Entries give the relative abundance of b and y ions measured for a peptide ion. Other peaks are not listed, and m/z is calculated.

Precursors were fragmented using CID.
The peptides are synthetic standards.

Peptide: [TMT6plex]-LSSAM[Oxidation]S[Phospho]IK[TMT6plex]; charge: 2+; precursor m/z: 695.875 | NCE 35
343.254 = 230 <b1>; 376.276 = 569 <y1>; 402.200 = 40 <y4^2+>;
430.286 = 140 <b2>; 437.719 = 10 <y5^2+>; 481.235 = 20 <y6^2+>;
489.360 = 879 <y2>; 517.318 = 110 <b3>; 524.751 = 60 <y7^2+>;
588.355 = 130 <b4>; 656.358 = 999 <y3>; 735.391 = 110 <b5>;
803.394 = 80 <y4>; 874.431 = 110 <y5>; 902.389 = 40 <b6>;
961.463 = 80 <y6>; 1015.473 = 80 <b7>; 1048.495 = 170 <y7>

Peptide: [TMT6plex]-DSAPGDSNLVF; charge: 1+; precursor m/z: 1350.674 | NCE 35
432.229 = 50 <b2>; 503.266 = 150 <b3>; 600.319 = 10 <b4>;
657.341 = 20 <b5>; 772.367 = 859 <b6>; 848.415 = 270 <y8>;
859.399 = 50 <b7>; 919.452 = 30 <y9>; 973.442 = 190 <b8>;
1006.484 = 30 <y10>; 1086.526 = 549 <b9>; 1185.595 = 999 <b10>

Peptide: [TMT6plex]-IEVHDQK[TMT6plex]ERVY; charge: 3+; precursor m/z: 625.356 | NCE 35
343.254 = 30 <b1>; 412.229 = 20 <b5^2+>; 437.251 = 100 <y3>;
462.279 = 30 <y5^2+>; 472.297 = 140 <b2>; 476.258 = 20 <b6^2+>;
526.309 = 999 <y6^2+>; 566.293 = 30 <y4>; 571.365 = 400 <b3>;
583.822 = 90 <y7^2+>; 652.351 = 60 <y8^2+>; 654.887 = 30 <b7^2+>;
701.886 = 200 <y9^2+>; 708.424 = 40 <b4>; 719.409 = 160 <b8^2+>;
766.407 = 100 <y10^2+>; 823.451 = 490 <b5>; 923.551 = 20 <y5>;
1051.610 = 30 <y6>

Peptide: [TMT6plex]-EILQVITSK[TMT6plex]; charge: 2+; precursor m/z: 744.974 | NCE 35
359.213 = 450 <b1>; 376.276 = 200 <y1>; 463.308 = 310 <y2>;
472.297 = 529 <b2>; 564.355 = 729 <y3>; 565.871 = 30 <y8^2+>;
585.381 = 549 <b3>; 677.440 = 999 <y4>; 713.440 = 889 <b4>;
776.508 = 599 <y5>; 812.508 = 879 <b5>; 904.567 = 579 <y6>;
925.592 = 549 <b6>; 1017.651 = 649 <y7>; 1026.640 = 210 <b7>;
1113.672 = 60 <b8>; 1130.735 = 390 <y8>